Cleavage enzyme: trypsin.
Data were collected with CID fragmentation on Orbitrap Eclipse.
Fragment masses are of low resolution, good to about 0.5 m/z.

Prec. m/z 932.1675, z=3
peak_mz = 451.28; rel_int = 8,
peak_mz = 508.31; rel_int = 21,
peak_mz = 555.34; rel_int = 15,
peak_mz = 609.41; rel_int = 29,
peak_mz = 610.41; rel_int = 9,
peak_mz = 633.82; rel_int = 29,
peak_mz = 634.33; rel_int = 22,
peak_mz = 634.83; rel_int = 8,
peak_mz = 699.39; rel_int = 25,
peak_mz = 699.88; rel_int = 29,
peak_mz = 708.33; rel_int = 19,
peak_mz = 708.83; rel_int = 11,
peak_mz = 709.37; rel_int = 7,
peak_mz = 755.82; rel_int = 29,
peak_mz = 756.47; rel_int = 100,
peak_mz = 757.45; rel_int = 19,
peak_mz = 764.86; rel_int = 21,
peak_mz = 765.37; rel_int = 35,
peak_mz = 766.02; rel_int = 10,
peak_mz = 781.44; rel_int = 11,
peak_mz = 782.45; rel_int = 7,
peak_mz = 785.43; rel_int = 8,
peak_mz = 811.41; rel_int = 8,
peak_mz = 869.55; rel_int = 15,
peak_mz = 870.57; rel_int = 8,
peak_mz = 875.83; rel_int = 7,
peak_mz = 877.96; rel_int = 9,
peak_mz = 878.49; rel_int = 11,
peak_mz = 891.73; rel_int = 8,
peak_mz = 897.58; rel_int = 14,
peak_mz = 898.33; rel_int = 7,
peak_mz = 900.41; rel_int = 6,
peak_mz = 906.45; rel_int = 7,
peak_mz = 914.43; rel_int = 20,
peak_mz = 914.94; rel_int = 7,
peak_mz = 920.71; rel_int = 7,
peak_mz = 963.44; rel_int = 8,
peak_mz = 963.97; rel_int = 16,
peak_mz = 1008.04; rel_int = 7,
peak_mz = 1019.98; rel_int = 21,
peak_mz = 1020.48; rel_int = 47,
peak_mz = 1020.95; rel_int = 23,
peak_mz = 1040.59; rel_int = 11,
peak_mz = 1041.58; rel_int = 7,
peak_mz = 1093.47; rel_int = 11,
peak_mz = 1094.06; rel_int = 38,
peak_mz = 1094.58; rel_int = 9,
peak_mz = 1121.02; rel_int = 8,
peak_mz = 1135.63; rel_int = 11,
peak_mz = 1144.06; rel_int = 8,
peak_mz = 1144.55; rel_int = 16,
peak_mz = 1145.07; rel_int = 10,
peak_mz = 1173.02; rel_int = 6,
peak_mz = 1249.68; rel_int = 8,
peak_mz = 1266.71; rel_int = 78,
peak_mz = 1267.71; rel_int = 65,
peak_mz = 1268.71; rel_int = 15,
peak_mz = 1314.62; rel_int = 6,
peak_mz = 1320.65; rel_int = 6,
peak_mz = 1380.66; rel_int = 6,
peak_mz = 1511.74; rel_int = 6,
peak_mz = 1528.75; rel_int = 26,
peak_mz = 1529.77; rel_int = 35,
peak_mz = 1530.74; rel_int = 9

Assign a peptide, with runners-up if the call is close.
[+304.2071]-IHPEPDGTYTLPEGNLFTGK[+304.2071] (prob. 99%)

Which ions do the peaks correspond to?
451.28 = y1 | 508.31 = y2 | 555.34 = b2 | 609.41 = y3 | 610.41 = y3 isotope | 633.82 = y9²⁺ | 699.39 = b10-H2O²⁺ | 708.33 = b10²⁺ | 756.47 = y4 | 757.45 = y4 isotope | 765.37 = b11²⁺ | 781.44 = b4 | 782.45 = b4 isotope | 869.55 = y5 | 870.57 = y5 isotope | 877.96 = b13²⁺ | 878.49 = b5 | 897.58 = b14-H2O²⁺ | 906.45 = b14²⁺ | 963.97 = b15²⁺ | 1020.48 = b16²⁺ | 1040.59 = y7 | 1041.58 = y7 isotope | 1094.06 = b17²⁺ | 1121.02 = y18²⁺ | 1144.55 = b18²⁺ | 1249.68 = y9-NH3 | 1266.71 = y9 | 1267.71 = y9 isotope | 1314.62 = b9 | 1528.75 = b11

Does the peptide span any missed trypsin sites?
Missed cleavages: none.

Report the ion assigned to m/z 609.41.
m/z 609.41 is due to y3, that is, the last 3 residues (TGK), charge 1+.

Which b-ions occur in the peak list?
b2, b4, b5, b9, b10, b11, b13, b14, b15, b16, b17 and b18.